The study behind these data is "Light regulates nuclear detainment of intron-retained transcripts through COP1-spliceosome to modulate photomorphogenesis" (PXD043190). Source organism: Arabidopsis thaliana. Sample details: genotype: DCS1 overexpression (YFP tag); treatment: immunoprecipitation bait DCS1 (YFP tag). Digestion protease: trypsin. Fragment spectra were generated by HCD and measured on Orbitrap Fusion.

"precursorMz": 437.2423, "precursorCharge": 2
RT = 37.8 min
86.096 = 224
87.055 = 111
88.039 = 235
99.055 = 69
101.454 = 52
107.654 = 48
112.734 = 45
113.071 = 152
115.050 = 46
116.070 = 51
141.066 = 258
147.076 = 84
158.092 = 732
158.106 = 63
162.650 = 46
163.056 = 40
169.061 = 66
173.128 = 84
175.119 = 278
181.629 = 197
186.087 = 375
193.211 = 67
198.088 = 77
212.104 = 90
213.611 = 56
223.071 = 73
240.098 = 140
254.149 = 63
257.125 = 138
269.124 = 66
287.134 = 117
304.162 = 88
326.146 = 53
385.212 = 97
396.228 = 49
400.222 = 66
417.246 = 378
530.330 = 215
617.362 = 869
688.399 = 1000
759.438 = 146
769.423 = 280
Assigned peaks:
86.096,imm(L/I)
87.055,a1
158.092,a2
169.061,b2-17
175.119,y1
186.087,b2
240.098,b3-17
257.125,b3
287.134,y2-17
304.162,y2
326.146,b4-18
400.222,y3-17
417.246,y3
530.330,y4
617.362,y5
688.399,y6
759.438,y7
Top hit: NAASLLER, probability 99%
Explained intensity: 68%; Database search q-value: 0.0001